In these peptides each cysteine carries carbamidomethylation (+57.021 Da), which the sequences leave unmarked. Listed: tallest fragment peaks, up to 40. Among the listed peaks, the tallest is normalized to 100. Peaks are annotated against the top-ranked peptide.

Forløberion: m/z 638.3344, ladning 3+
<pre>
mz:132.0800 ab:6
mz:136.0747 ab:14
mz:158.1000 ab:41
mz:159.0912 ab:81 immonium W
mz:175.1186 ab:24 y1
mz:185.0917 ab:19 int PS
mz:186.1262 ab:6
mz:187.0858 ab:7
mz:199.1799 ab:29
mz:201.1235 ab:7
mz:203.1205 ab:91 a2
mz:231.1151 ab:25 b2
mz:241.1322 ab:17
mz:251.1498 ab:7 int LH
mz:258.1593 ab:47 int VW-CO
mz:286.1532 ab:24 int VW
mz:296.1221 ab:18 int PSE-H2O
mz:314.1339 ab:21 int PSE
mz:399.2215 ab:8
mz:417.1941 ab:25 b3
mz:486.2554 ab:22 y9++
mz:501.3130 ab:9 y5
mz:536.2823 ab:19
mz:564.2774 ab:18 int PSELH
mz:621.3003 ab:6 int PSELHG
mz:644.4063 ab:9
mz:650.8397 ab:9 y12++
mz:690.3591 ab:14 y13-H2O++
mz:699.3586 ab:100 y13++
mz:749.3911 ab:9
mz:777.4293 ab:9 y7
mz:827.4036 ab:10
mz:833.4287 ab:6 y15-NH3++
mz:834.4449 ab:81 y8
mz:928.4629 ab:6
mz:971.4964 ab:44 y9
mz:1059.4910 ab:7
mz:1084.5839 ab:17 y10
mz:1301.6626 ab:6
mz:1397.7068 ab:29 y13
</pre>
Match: MVWVPSELHGFEAAALR [good, 90%]
Formula: C88H133N23O23S; Theoretical neutral mass: 1911.9665 Da; Mass error: +7.7 ppm; Matched intensity: 79%; Bond coverage: 10 of 16; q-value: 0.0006; From protein: Myosin-14 (Myh14, Q6URW6); Protein positions: 51-67; Species: Mus musculus; Measured neutral mass: 1911.981 Da

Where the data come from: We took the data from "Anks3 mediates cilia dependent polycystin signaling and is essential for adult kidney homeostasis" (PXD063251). Organism(s): Mus musculus. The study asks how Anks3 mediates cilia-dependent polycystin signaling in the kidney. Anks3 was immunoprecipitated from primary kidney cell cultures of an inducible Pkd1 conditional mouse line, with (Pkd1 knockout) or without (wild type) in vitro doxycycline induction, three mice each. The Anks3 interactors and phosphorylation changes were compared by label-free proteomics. Sample details: strain: Pkd1 flox/flox; Pax8rtTA; TetOCre; material: primary kidney cell culture; extract: anti-Anks3 immunoprecipitate, 75 kDa gel band. The protease used was trypsin. The instrument used was Q Exactive Plus.